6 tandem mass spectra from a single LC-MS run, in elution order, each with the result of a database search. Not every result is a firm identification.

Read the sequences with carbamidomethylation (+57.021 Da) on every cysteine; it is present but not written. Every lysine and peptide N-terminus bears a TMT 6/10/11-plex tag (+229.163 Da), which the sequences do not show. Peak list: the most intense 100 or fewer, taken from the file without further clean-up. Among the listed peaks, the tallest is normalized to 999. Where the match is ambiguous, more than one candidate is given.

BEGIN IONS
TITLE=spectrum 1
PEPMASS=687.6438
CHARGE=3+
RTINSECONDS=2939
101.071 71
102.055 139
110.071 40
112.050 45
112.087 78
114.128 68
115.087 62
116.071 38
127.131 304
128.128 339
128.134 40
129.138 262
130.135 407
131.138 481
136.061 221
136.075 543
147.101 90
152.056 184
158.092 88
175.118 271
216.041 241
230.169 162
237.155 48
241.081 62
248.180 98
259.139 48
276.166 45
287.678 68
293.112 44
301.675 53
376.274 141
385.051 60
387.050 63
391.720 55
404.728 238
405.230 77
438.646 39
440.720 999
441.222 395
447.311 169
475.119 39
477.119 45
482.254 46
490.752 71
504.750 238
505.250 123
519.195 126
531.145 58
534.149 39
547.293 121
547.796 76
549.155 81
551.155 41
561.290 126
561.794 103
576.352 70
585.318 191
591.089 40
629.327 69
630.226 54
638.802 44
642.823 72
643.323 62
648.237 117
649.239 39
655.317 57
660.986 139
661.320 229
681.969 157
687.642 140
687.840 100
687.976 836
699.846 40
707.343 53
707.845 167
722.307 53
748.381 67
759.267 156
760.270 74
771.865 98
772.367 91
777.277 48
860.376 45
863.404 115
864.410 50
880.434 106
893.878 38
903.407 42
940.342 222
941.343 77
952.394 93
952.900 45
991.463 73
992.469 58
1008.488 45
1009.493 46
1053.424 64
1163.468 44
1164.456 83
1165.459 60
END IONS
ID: SREYDQLYEEY(ph)TR (secure, 99%)
Precursor mass error: +0.2 ppm
Intensity explained: 64%
Bonds covered: 10 of 12
Observed mass: 2059.910 Da
Peak labels: b5++ at 440.720, immonium Y at 136.075, reporter ion at 131.138, reporter ion at 130.135, b5++ iso1 at 441.222, reporter ion at 128.128, reporter ion at 127.131, y1 at 175.118, reporter ion at 129.138, immonium Y(ph) at 216.041, b6++ at 504.750, y6 at 940.342, b3-NH3 at 585.318, cleaved tag at 230.169, parent-NH3+++ at 681.969, y5-H2O at 759.267, parent+++ at 687.642, immonium E at 102.055, y3 at 519.195, b7++ at 561.290, b6++ iso1 at 505.250, y4 at 648.237, b5-NH3 at 863.404, b5 at 880.434, b7++ iso1 at 561.794, b10++ at 771.865, b10++ iso1 at 772.367, y1-NH3 at 158.092, y8-NH3 at 1164.456, immonium R-NH3 at 112.087, y6 iso1 at 941.343, y5-H2O iso1 at 760.270, b6-NH3 at 991.463, b8++ at 642.823, immonium Q at 101.071, b4-NH3 at 748.381, y7 at 1053.424, b8++ iso1 at 643.323, y8-NH3 iso1 at 1165.459, b6-NH3 iso1 at 992.469, y4-H2O at 630.226, b3++ at 301.675, b9++ at 707.343, b5-NH3 iso1 at 864.410, b2++ at 237.155, y5 at 777.277, y2-NH3 at 259.139, b6 iso1 at 1009.493, y2 at 276.166, b6 at 1008.488, int. EY at 293.112, y8-H2O at 1163.468, reporter ion at 128.134, y4 iso1 at 649.239

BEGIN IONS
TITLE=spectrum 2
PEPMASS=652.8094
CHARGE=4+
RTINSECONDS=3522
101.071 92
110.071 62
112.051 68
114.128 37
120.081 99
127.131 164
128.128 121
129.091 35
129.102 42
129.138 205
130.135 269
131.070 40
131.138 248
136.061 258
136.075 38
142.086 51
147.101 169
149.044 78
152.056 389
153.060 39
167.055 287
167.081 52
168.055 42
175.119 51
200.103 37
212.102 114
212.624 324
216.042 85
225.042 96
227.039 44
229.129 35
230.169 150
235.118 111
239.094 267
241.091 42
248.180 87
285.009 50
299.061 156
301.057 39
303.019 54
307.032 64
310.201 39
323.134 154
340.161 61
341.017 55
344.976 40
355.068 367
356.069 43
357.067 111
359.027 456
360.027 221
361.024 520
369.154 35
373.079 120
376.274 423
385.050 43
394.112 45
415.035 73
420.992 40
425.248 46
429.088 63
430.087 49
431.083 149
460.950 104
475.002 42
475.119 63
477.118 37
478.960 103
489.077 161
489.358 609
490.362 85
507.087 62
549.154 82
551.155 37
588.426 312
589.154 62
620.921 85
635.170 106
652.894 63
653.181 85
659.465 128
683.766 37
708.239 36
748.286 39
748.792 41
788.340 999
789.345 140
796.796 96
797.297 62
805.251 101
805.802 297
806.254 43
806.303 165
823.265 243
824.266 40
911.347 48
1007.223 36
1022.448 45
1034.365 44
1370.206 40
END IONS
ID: TY(ph)VDPHTY(ph)EDPNQAVLK (secure, 98%)
Precursor mass error: +0.8 ppm
Intensity explained: 43%
Bonds covered: 10 of 16
Observed mass: 2607.208 Da
Peak labels: b4 at 788.340, y2 at 489.358, y1 at 376.274, y3 at 588.426, b10++ at 805.802, reporter ion at 130.135, reporter ion at 131.138, int. PHTY(ph)ED at 823.265, reporter ion at 129.138, b10++ iso1 at 806.303, reporter ion at 127.131, cleaved tag at 230.169, b4 iso1 at 789.345, y4 at 659.465, reporter ion at 128.128, b10-H2O++ at 796.796, immonium Q at 101.071, y2 iso1 at 490.362, immonium Y(ph) at 216.042, immonium H at 110.071, int. TY(ph)ED at 589.154, b10-H2O++ iso1 at 797.297, int. PNQ at 340.161, b12++ at 911.347, b6 at 1022.448, b9++ iso1 at 748.792, int. PHTY(ph)ED iso1 at 824.266, b9++ at 748.286, immonium Y at 136.075, b8++ at 683.766, int. PHTY(ph)E at 708.239

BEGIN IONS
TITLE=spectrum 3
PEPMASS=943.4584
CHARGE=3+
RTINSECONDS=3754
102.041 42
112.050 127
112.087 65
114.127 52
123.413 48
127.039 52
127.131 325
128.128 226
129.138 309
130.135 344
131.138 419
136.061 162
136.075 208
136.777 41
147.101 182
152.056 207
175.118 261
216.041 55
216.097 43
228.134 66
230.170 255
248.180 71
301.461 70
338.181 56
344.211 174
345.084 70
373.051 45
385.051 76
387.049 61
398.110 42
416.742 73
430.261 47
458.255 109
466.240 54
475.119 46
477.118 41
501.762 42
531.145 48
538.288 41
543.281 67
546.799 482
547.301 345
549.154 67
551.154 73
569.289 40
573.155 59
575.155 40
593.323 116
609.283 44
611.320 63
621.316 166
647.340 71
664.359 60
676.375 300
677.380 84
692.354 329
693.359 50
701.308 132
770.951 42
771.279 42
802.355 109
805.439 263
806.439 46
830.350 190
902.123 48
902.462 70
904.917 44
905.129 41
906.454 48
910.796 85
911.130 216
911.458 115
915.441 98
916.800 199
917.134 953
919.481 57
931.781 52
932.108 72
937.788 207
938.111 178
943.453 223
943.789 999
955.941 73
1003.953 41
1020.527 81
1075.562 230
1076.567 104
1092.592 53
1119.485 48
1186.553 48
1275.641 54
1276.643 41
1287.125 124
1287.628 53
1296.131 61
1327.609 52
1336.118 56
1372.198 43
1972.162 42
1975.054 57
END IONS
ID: NNYALNTTATY(ph)AEPYRPIQYR (uncertain, 45%) / NNYALNTT(ph)ATYAEPYRPIQYR (outside chance, 25%) / NNYALNTTAT(ph)YAEPYRPIQYR (outside chance, 25%)
The site of the modification is ambiguous.
Observed mass: 2827.353 Da
Peak labels (best match): y8++ at 546.799, reporter ion at 131.138, y8++ iso1 at 547.301, reporter ion at 130.135, b4 at 692.354, reporter ion at 127.131, reporter ion at 129.138, y5 at 676.375, b5 at 805.439, y1 at 175.118, cleaved tag at 230.170, y8-NH3 at 1075.562, reporter ion at 128.128, parent+++ at 943.453, parent-H3PO4+++ iso1 at 911.130, immonium Y at 136.075, parent-NH3+++ at 937.788, b1 at 344.211, b3 at 621.316, a3 at 593.323, parent-H3PO4+++ iso2 at 911.458, b2 at 458.255, y8-NH3 iso1 at 1076.567, parent-H3PO4+++ at 910.796, y5 iso1 at 677.380, b7 at 1020.527, y6++ at 416.742, immonium R-NH3 at 112.087, y9++ at 611.320, a4 at 664.359, b6 at 919.481, y2 at 338.181, immonium Y(ph) at 216.041, y3 at 466.240, b10-H2O at 1275.641, y8 at 1092.592, b4 iso1 at 693.359, a2 at 430.261, b5 iso1 at 806.439, y14++ at 904.917, b10-H2O iso1 at 1276.643, y16-NH3++ at 1003.953, y8-NH3++ at 538.288

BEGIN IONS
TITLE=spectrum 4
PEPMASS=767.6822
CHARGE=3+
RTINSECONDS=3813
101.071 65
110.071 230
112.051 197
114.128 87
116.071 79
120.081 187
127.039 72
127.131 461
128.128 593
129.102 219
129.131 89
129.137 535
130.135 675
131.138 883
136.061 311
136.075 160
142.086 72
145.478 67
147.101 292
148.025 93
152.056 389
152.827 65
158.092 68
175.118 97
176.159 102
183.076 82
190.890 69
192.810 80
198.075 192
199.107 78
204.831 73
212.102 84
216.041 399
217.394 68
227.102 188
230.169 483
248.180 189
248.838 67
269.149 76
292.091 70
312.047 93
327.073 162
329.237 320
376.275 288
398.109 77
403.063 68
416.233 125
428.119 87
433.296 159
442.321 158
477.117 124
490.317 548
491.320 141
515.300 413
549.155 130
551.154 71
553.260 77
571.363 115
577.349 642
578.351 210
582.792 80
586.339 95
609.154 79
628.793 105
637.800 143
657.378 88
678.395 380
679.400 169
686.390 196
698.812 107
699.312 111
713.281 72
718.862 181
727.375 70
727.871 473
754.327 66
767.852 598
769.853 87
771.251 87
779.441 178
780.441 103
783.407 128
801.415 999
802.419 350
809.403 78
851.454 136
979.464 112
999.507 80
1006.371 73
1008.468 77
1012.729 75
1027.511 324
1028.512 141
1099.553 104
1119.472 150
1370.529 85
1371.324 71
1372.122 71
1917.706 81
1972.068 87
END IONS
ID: VLEDDPEAT(ph)Y(ph)TTSGGK (secure, 98%)
Precursor mass error: -0.9 ppm
Intensity explained: 52%
Bonds covered: 12 of 15
Observed mass: 2300.025 Da
Peak labels: b5 at 801.415, reporter ion at 131.138, reporter ion at 130.135, y4 at 577.349, reporter ion at 128.128, y3 at 490.317, reporter ion at 129.137, cleaved tag at 230.169, reporter ion at 127.131, immonium Y(ph) at 216.041, y5 at 678.395, b5 iso1 at 802.419, b7 at 1027.511, b1 at 329.237, y1 at 376.275, y4 iso1 at 578.351, b4 at 686.390, y6 at 779.441, y5 iso1 at 679.400, immonium Y at 136.075, y2 at 433.296, b2 at 442.321, y3 iso1 at 491.320, b7 iso1 at 1028.512, b5-H2O at 783.407, b3 at 571.363, y6 iso1 at 780.441, reporter ion at 129.131, y8-H3PO4++ at 553.260

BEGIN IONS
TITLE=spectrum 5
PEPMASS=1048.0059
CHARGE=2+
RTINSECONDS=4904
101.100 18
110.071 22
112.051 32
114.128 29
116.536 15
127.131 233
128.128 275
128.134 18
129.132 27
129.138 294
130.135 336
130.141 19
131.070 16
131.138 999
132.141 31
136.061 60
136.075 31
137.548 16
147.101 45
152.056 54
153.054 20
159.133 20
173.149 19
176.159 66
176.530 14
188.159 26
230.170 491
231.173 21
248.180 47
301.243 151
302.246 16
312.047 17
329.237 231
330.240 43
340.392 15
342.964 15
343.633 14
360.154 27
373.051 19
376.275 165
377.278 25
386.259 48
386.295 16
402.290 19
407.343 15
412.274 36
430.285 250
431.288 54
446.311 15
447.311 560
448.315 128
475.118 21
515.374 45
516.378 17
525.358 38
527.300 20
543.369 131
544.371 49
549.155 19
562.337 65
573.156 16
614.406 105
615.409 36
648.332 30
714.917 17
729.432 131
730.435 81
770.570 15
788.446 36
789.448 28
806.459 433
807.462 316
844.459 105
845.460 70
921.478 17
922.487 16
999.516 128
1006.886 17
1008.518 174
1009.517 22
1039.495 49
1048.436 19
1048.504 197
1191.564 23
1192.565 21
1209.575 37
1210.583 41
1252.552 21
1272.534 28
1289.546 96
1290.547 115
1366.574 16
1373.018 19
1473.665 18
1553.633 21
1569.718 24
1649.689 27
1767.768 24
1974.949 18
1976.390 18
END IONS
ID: VTIADDY(ph)SDPFDAK (secure, 98%)
Precursor mass error: +0.4 ppm
Intensity explained: 81%
Bonds covered: 12 of 13
Observed mass: 2093.997 Da
Peak labels: reporter ion at 131.138, y2 at 447.311, cleaved tag at 230.170, y5 at 806.459, reporter ion at 130.135, y5 iso1 at 807.462, reporter ion at 129.138, reporter ion at 128.128, b2 at 430.285, reporter ion at 127.131, b1 at 329.237, y7 at 1008.518, y1 at 376.275, a1 at 301.243, b5 at 729.432, b3 at 543.369, y2 iso1 at 448.315, b9 iso1 at 1290.547, b6 at 844.459, b4 at 614.406, b9 at 1289.546, b5 iso1 at 730.435, b6 iso1 at 845.460, y3 at 562.337, b2 iso1 at 431.288, parent-NH3++ at 1039.495, b3 iso1 at 544.371, a3 at 515.374, b1 iso1 at 330.240, b3-H2O at 525.358, b2-H2O at 412.274, y5-H2O at 788.446, b4 iso1 at 615.409, immonium Y at 136.075, reporter ion iso1 at 132.141, y5-H2O iso1 at 789.448, reporter ion at 129.132, int. DPF at 360.154, y1 iso1 at 377.278, y7 iso1 at 1009.517, cleaved tag iso1 at 231.173, a2 at 402.290, reporter ion at 130.141, reporter ion at 128.134, a3 iso1 at 516.378, y6 at 921.478, y6 iso1 at 922.487, a1 iso1 at 302.246, y9 at 1366.574

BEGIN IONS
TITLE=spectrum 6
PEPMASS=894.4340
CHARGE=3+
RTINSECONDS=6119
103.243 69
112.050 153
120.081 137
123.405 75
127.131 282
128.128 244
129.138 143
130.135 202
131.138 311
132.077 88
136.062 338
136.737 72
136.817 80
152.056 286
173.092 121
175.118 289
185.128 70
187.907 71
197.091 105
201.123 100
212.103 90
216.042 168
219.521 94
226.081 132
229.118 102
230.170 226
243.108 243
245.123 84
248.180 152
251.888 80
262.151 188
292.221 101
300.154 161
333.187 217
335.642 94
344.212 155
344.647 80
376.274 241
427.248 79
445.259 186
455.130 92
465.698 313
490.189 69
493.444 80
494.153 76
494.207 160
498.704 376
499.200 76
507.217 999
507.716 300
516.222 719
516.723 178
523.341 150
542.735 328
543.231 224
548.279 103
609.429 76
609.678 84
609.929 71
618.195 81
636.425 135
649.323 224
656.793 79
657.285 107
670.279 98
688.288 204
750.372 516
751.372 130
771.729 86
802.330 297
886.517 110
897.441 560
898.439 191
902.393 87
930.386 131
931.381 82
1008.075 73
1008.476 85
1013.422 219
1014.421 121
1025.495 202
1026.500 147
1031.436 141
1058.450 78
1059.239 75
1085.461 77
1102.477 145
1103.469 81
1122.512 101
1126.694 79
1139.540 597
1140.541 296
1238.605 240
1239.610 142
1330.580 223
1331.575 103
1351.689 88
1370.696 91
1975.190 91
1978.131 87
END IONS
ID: NTY(ph)NQTALDIVNQFTTSQASR (secure, 99%)
Precursor mass error: +3.9 ppm
Intensity explained: 49%
Bonds covered: 18 of 20
Observed mass: 2680.280 Da
Peak labels: y10 at 1139.540, y8 at 897.441, y7 at 750.372, reporter ion at 131.138, b4 at 802.330, y10 iso1 at 1140.541, y1 at 175.118, reporter ion at 127.131, reporter ion at 128.128, y11 at 1238.605, cleaved tag at 230.170, y6 at 649.323, b9 at 1330.580, b6-H2O at 1013.422, y3 at 333.187, b3 at 688.288, y9 at 1025.495, reporter ion at 130.135, y8 iso1 at 898.439, y2 at 262.151, b2 at 445.259, immonium Y(ph) at 216.042, int. ALD at 300.154, b1 at 344.212, y9 iso1 at 1026.500, b7 at 1102.477, reporter ion at 129.138, y11 iso1 at 1239.610, b6 at 1031.436, immonium F at 120.081, b5 at 930.386, y7 iso1 at 751.372, b6-H2O iso1 at 1014.421, y5 at 548.279, b9 iso1 at 1331.575, y10-NH3 at 1122.512, b3-H2O at 670.279, y12 at 1351.689, a5 at 902.393, y9-NH3 at 1008.476, y2-NH3 at 245.123, b2-H2O at 427.248

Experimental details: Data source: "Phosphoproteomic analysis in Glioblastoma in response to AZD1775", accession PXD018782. Sample species: Homo sapiens. The study characterises how the WEE1 inhibitor AZD1775 changes tyrosine and motif-specific serine/threonine phosphorylation in glioblastoma patient-derived xenograft lines. Tumour tissue samples were TMT-labelled and multiplexed, then phosphopeptides were enriched and measured by LC-MS/MS, so each run holds several treatment conditions. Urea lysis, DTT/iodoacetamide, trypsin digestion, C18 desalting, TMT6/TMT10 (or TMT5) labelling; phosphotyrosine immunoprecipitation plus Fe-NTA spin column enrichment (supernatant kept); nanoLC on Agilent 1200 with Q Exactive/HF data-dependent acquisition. Recorded for this sample: strain: patient-derived xenograft line GBM12; material: glioblastoma xenograft tumour tissue; health: glioblastoma; method: TMT5plex labelling. The digestion used trypsin. These are HCD spectra.